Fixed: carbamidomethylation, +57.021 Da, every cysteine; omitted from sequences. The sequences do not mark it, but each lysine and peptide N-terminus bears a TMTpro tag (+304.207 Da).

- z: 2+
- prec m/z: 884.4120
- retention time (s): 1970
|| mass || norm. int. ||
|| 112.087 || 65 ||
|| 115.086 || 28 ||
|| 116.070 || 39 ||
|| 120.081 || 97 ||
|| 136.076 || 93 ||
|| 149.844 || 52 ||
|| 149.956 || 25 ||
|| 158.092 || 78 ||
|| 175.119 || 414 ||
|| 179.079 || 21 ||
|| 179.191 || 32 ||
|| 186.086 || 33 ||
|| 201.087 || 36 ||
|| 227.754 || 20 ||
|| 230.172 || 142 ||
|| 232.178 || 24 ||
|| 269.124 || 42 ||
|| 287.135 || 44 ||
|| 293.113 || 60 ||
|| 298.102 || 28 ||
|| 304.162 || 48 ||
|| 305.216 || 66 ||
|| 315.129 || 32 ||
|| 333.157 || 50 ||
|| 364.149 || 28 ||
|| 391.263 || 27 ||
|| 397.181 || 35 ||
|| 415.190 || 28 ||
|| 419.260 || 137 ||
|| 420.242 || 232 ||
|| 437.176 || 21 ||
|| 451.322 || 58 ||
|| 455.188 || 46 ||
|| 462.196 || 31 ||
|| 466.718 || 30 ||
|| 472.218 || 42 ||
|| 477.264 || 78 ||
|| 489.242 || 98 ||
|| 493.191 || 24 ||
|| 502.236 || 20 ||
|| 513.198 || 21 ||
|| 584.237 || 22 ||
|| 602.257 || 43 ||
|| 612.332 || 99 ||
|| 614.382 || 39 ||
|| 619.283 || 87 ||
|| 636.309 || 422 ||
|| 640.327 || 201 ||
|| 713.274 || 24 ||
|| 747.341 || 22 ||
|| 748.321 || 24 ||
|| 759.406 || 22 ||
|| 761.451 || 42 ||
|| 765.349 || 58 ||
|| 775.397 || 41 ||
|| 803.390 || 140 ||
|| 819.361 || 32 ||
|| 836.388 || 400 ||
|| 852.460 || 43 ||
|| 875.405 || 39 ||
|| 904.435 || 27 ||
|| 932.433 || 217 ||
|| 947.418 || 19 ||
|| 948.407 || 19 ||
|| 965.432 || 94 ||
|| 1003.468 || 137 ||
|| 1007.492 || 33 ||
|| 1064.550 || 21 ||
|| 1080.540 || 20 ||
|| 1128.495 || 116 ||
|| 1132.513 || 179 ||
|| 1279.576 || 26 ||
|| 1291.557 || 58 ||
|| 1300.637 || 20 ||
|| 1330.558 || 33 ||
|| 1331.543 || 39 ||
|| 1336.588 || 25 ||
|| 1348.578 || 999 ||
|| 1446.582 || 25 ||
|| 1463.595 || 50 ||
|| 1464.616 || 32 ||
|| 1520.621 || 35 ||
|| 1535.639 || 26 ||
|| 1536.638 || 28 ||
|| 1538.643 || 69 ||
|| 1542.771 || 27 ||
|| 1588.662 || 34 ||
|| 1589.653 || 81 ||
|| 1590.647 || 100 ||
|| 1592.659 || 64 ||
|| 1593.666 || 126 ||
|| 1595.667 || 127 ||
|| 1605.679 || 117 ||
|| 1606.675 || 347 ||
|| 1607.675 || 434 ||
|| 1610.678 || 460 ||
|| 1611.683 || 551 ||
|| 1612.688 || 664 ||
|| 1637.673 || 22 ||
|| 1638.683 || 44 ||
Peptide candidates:
* DGYYEAEFGQER [very strong]
Modifications: only the fixed ones
Calculated mass: 1766.8072 Da
Source protein: Proto-oncogene c-Rel (REL, Q04864)
Position in protein: 86-97
Taxon: Homo sapiens
Peaks accounted for:
| m/z | ion |
|---|---|
| 112.087 | imm(R-NH3) |
| 120.081 | imm(F) |
| 136.076 | imm(Y) |
| 158.092 | y1-NH3 |
| 175.119 | y1 |
| 186.086 | int. GQ |
| 201.087 | int. EA |
| 287.135 | y2-NH3 |
| 293.113 | int. YE |
| 304.162 | y2 |
| 305.216 | whole tag |
| 315.129 | int. GQE |
| 333.157 | int. FGQ |
| 364.149 | int. YEA |
| 415.190 | y3-NH3 |
| 420.242 | b1 |
| 462.196 | int. EFGQ |
| 472.218 | y4-NH3 |
| 477.264 | b2 |
| 489.242 | y4 |
| 493.191 | int. YEAE |
| 513.198 | int. GYYE |
| 612.332 | a3 |
| 619.283 | y5-NH3 |
| 636.309 | y5 |
| 640.327 | b3 |
| 747.341 | y6-H2O |
| 748.321 | y6-NH3 |
| 765.349 | y6 |
| 775.397 | a4 |
| 803.390 | b4 |
| 819.361 | y7-NH3 |
| 836.388 | y7 |
| 875.405 | p-H2O^2 |
| 904.435 | a5 |
| 932.433 | b5 |
| 947.418 | y8-H2O |
| 948.407 | y8-NH3 |
| 965.432 | y8 |
| 1003.468 | b6 |
| 1128.495 | y9 |
| 1132.513 | b7 |
| 1279.576 | b8 |
| 1291.557 | y10 |
| 1330.558 | y11-H2O |
| 1331.543 | y11-NH3 |
| 1348.578 | y11 |

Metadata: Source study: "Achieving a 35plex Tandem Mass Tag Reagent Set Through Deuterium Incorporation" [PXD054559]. Sampled organism(s): Homo sapiens. Sample details: material: cells. Proteins were proteolysed with trypsin. Fragmentation: HCD.